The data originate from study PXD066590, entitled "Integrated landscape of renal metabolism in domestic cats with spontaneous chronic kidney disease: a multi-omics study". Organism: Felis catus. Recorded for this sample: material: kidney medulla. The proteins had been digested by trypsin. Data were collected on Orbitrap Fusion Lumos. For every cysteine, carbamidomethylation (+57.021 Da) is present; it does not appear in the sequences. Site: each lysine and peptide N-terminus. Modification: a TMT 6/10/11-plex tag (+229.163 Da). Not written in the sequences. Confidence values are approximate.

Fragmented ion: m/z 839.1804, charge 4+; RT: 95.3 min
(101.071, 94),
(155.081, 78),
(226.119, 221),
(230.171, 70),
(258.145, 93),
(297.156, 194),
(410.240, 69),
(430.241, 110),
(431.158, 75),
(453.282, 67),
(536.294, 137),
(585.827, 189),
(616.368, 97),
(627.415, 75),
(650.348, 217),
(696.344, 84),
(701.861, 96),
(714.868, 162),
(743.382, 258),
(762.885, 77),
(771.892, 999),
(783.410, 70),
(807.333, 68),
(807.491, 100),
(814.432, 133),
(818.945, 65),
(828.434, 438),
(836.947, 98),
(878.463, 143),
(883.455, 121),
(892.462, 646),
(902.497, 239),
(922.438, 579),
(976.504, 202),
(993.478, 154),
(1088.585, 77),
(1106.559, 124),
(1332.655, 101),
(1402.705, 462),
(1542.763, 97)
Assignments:
| m/z | ion |
|---|---|
| 430.241 | y4 |
| 696.344 | y6 |
| 922.438 | y8 |
| 993.478 | y9 |
| 1106.559 | y10 |
| 1402.705 | y14 |
| 701.861 | y14 2+ |
| 627.415 | b3 |
| 536.294 | b6 2+ |
| 585.827 | b7 2+ |
| 650.348 | b8 2+ |
| 714.868 | b9 2+ |
| 743.382 | b10 2+ |
| 1542.763 | b11 |
| 771.892 | b11 2+ |
| 828.434 | b12 2+ |
| 892.462 | b13 2+ |
| 976.504 | b15 2+ |
| 762.885 | b11-H2O 2+ |
| 883.455 | b13-H2O 2+ |
| 155.081 | internal PG |
| 226.119 | internal QP |
| 297.156 | internal QPA |
| 410.240 | internal LQPA |
| 101.071 | imm(Q) |
| 230.171 | cleaved tag |
Rank 1: RLQWEEVEEGGLQPAPGAALAPEHESPAR
Estimated confidence: secure, 99%
Alternatives: n/a
Modifications: only the fixed ones | Intensity explained: 81% | Bonds covered: 15 of 28 | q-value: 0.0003